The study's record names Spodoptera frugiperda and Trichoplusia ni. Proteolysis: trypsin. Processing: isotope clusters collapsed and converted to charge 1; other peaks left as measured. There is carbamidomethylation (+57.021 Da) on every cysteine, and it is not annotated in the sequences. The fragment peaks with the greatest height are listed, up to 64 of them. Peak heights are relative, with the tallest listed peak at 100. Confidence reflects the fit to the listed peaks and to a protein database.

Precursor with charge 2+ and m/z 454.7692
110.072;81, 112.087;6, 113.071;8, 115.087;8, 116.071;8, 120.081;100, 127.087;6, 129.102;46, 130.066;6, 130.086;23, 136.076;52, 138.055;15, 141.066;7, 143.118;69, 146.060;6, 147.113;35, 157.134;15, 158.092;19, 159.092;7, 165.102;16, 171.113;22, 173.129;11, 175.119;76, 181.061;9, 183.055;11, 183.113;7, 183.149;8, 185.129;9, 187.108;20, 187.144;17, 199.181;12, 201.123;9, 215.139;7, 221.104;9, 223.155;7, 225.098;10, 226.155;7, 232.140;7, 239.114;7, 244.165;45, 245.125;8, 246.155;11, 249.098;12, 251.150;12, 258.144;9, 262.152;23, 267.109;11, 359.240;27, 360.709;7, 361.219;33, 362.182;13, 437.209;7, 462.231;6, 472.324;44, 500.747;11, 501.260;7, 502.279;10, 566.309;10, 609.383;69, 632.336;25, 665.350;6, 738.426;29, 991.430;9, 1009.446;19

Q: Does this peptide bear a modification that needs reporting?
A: None.

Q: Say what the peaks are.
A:
ion	m/z
y1 +R	175.119
y2 +A	246.155
y3 +L	359.240
y4 +L	472.324
y5 +H	609.383
y6 +E	738.426
b2 +GL	171.113
y1-NH3	158.092
y6-H2O++	360.709
a2	143.118
H immonium	110.072
R-NH3 immonium	112.087

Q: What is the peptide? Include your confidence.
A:
1. GLEHLLAR | firm

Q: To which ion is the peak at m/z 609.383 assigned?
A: m/z 609.383 is labelled y5, which refers to the last 5 residues (HLLAR), charge 1+.

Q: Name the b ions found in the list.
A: b2.

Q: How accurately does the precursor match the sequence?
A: Error -0.1 ppm vs. calculated m/z 454.7693.

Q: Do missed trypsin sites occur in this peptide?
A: No site was missed.